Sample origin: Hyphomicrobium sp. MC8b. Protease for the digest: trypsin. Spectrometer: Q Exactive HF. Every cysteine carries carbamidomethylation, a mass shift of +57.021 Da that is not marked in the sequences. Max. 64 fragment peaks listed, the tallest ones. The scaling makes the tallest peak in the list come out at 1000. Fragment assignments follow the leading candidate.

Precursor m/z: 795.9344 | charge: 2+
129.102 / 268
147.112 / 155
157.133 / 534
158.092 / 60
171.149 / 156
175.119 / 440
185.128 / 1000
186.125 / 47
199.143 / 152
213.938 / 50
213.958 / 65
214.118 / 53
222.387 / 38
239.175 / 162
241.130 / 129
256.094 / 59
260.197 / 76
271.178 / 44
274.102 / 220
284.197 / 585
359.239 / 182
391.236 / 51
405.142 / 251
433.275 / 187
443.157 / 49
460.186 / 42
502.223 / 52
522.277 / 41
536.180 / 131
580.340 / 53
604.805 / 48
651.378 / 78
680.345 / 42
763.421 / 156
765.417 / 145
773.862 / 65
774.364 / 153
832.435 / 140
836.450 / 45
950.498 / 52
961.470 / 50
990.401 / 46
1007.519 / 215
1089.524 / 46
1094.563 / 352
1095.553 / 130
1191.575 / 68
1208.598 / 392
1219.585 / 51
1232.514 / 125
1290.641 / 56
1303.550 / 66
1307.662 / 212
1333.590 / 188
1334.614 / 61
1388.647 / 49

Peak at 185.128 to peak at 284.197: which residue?
The step is 99.069; valine (V) has residue mass 99.068 and matches it.

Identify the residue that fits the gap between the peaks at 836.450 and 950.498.
Measured gap 114.048 versus residue mass 114.043: a match to asparagine (N).

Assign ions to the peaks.
  185.13 b(2)
  284.20 b(3)
  157.13 a(2)
  1208.60 y(12)
  1094.56 y(11)
  129.10 y(1)-18
  1007.52 y(10)
  1307.66 y(13)
  433.28 y(4)
  171.15 int. VV-28
  147.11 y(1)
  199.14 int. VV
  765.42 y(7)
  651.38 y(6)
  1191.58 y(12)-17
  1290.64 y(13)-17
  580.34 y(5)
  214.12 int. VN
  950.50 y(9)
  604.81 y(12)(2+)
  836.45 y(8)

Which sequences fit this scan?
ALVVNSGNANAFTGKK [0.99]

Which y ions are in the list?
y1, y4, y5, y6, y7, y8, y9, y10, y11, y12 and y13.